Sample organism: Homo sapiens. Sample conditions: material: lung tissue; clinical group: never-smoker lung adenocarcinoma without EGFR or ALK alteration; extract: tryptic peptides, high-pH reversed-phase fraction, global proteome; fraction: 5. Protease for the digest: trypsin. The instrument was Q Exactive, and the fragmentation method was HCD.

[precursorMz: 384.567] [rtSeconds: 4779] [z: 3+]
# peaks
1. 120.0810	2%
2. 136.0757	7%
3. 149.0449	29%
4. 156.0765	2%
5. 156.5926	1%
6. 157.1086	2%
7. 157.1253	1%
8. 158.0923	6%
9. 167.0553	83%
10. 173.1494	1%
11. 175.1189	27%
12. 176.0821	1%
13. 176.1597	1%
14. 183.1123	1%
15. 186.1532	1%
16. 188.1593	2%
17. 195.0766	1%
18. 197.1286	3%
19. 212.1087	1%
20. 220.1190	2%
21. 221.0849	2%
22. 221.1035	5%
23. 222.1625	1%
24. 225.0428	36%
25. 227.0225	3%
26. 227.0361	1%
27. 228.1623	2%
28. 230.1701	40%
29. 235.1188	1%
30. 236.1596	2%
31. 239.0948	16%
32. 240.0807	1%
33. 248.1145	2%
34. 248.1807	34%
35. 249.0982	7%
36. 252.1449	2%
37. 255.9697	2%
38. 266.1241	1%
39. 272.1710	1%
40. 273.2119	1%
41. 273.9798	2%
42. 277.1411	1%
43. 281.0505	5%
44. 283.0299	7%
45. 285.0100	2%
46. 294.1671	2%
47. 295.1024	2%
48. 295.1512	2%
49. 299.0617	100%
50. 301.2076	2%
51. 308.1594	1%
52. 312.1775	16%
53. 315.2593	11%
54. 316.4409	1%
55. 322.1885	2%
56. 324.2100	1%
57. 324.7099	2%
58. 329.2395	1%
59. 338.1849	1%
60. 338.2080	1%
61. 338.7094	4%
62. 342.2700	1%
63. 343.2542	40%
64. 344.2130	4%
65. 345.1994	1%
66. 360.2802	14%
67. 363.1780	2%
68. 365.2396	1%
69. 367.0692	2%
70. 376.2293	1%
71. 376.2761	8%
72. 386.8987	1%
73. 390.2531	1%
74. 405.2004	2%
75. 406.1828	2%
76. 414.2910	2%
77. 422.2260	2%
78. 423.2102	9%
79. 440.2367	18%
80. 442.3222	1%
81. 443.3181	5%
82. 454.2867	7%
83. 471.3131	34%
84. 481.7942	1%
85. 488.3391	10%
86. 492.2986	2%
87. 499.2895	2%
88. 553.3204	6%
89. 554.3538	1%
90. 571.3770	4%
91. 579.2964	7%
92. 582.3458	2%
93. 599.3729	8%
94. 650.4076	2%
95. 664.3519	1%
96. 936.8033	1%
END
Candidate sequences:
  [+229.1629]-LQQLQHR - firm, 99%
Mods: a TMT 6/10/11-plex tag on the N-terminus
Share of listed intensity explained: 34%
Bond coverage: 6 of 6
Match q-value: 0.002
Order not fixed by the main ion series: none
Peak annotations:
mz,ion
175.1189,y1
312.1775,y2
156.5926,y2^2
440.2367,y3
553.3204,y4
343.2542,b1
471.3131,b2
599.3729,b3
157.1086,y1-H2O
158.0923,y1-NH3
294.1671,y2-H2O
295.1512,y2-NH3
422.2260,y3-H2O
423.2102,y3-NH3
212.1087,y3-NH3^2
664.3519,y5-NH3
454.2867,b2-NH3
582.3458,b3-NH3
315.2593,a1
443.3181,a2
571.3770,a3
230.1701,intact tag